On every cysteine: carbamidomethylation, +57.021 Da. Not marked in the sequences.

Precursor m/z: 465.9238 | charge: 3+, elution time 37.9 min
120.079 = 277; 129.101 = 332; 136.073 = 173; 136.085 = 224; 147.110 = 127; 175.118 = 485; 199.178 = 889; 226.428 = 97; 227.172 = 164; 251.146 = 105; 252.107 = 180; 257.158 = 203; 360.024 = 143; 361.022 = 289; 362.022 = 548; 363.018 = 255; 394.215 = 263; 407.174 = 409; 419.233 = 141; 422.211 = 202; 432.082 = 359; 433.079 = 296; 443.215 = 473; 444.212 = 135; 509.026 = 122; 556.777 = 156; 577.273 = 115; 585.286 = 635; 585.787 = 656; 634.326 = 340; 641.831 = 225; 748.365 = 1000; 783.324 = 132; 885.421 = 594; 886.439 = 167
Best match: LLGGGLHNSCIVR (0.99)
Calculated mass: 1394.7453 Da
Share of listed intensity explained: 58%
Bond coverage: 7 of 12
Source protein: T-complex protein 1 subunit theta (CCT8, Q94K05)
Protein's organism: Arabidopsis thaliana
Measured neutral mass: 1394.750 Da
Labelled peaks: [(175.12, "y1"), (634.33, "y5"), (748.37, "y6"), (885.42, "y7"), (443.22, "y7(2+)"), (556.78, "y10(2+)"), (585.29, "y11(2+)"), (641.83, "y12(2+)"), (227.17, "b2"), (257.16, "y2-17"), (199.18, "a2"), (251.15, "internal LH"), (252.11, "internal HN"), (422.21, "internal GLHN"), (585.79, "y11(2+) M+1")]

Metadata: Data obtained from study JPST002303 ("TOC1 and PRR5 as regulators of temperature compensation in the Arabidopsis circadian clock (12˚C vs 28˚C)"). The sample comes from Arabidopsis thaliana. The peptides come from proteins digested with trypsin. The peptide ions were fragmented by HCD; the mass spectrometer was Orbitrap Exploris 480.